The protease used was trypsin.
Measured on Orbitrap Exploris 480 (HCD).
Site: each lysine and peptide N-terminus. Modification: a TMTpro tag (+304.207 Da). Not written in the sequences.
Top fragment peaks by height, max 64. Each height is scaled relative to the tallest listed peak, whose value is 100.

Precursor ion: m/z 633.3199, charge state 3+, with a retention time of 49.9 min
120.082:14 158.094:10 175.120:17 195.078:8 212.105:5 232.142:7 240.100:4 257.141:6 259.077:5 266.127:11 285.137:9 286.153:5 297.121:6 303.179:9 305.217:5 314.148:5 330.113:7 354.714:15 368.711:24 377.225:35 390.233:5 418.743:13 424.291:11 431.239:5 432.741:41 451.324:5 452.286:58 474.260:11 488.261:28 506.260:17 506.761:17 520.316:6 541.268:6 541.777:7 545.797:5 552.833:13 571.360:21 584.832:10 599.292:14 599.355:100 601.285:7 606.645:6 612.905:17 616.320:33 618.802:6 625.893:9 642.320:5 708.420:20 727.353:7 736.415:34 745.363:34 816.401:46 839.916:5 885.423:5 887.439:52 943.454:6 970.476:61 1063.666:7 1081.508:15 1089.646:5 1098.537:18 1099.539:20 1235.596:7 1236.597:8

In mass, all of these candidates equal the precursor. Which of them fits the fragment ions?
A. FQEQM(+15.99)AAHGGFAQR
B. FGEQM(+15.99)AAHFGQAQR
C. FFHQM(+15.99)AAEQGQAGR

Result: C, FFHQM(+15.99)AAEQGQAGR.

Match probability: 99%
Marked peaks: 175.120: y1, 232.142: y2, 303.179: y3, 431.239: y4, 488.261: y5, 616.320: y6, 745.363: y7, 816.401: y8, 887.439: y9, 452.286: b1, 599.355: b2, 736.415: b3, 368.711: b3++, 432.741: b4++, 506.260: b5++, 541.777: b6++, 158.094: y1-NH3, 286.153: y3-NH3, 599.292: y6-NH3, 727.353: y7-H2O, 970.476: y10-CH4SO, 1098.537: y11-CH4SO, 1235.596: y12-CH4SO, 424.291: a1, 571.360: a2, 708.420: a3, 257.141: FH-CO internal, 266.127: HQ internal, 285.137: FH internal, 314.148: QGQ internal, 120.082: imm(F), 305.217: intact tag, 506.761: b5++ isotope, 1099.539: y11-CH4SO isotope, 1236.597: y12-CH4SO isotope